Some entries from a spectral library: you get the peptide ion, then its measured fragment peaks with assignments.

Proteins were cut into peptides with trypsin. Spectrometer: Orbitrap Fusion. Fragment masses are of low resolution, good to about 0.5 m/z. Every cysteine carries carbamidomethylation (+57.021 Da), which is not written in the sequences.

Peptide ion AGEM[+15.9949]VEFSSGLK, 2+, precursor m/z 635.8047
129.04 19 b(2)
147.10 16 y(1)
173.11 17
187.03 8
219.07 10
258.05 23 b(3)
259.07 15
277.08 17
317.17 13 y(3)
334.07 12
341.15 7
387.11 7 b(4)-H2O
404.19 11 y(4)
405.10 28 b(4)
475.21 8
476.17 13 a(5)
487.16 8 b(5)-NH3
491.28 21 y(5)
504.17 12 b(5)
507.22 12 y(9)^2+
507.73 10
568.29 7
569.13 7
591.26 7 y(11)-H2O^2+
594.76 11
603.76 27
604.24 25
627.29 8
638.33 44 y(6)
639.30 13 y(6) isotope
749.30 10 y(7)-H2O
767.34 100 y(7)
768.32 43 y(7) isotope
822.34 10
854.31 20
866.40 72 y(8)
867.35 38
949.45 12
1013.42 21 y(9)
1014.31 11 y(9) isotope
Match confidence: 99%

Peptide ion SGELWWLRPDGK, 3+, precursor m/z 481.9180
120.18 55
129.04 49 y(1)-H2O
130.08 67
136.02 38
141.07 27
143.08 32
144.99 58 b(2)
147.05 50 y(1)
159.06 95 imm(W)
173.06 37
175.08 47
187.09 76
199.14 53
201.06 39
204.13 60 y(2)
215.10 41
229.10 28 y(6)^3+
233.10 34
272.11 52
274.10 50 b(3)
300.14 35
409.19 28
416.19 47 y(4)
436.19 50 y(7)^2+
441.35 33
456.17 27
458.03 27
476.27 35 precursor-H2O^3+
529.24 93 y(8)^2+
529.78 65
530.25 35
572.27 47 y(5)
586.22 28 y(9)^2+
591.27 56
650.27 33 y(10)^2+
685.36 68 y(6)
704.27 49
736.32 37
871.43 100 y(7)
872.38 39
Match confidence: 99%

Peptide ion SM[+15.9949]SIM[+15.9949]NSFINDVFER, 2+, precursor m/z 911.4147
175.11 35 y(1)
180.05 31
235.04 53 b(2)
244.07 32
261.09 68
262.06 49
263.03 45
304.05 45 y(2) or b(3)-H2O
322.05 39 b(3)
417.12 51 b(4)-H2O
451.20 70 y(3)
489.20 34
665.26 32 y(5)
730.41 49
730.99 31
779.30 100 y(6)
780.32 38 y(6) isotope
869.86 35
870.85 35
875.43 45
879.32 33
879.82 33
884.88 30
892.45 78 y(7)
893.40 43 y(7) isotope
893.94 42
897.16 46
902.85 34
1039.46 64 y(8)
1040.47 52 y(8) isotope
1104.50 37
1126.46 37 y(9)
1127.43 37
1240.57 57 y(10)
1241.44 47 y(10) isotope
1387.57 54 y(11)
1388.52 33 y(11) isotope
1459.62 49
1460.74 52
1461.72 32
Match confidence: 99%

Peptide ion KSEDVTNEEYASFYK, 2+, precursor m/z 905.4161
129.07 37 y(1)-H2O
130.01 13
136.05 20 imm(Y)
147.08 23 y(1)
216.01 12 b(2)
301.18 21
310.12 21 y(2)
345.13 17 b(3)
457.25 12 y(3)
460.22 22 b(4)
544.19 23 y(4)
559.28 25 b(5)
615.24 14 y(5)
616.18 14
658.27 13
660.26 14 b(6)
684.25 12
778.40 25 y(6)
847.43 17
864.87 13
873.28 13
873.87 21
874.40 25
888.40 16
896.25 27
896.83 100 precursor-H2O^2+
897.38 66 precursor-NH3^2+
897.80 21
903.38 12 b(8)
1032.32 15 b(9)
1036.42 14 y(8)
1150.44 19 y(9)
1151.47 13 y(9) isotope
1251.45 32 y(10)
1252.49 24 y(10) isotope
1253.46 17
1266.52 13 b(11)
1350.49 15 y(11)
1351.49 16
1681.52 18 y(14)
Match confidence: 99%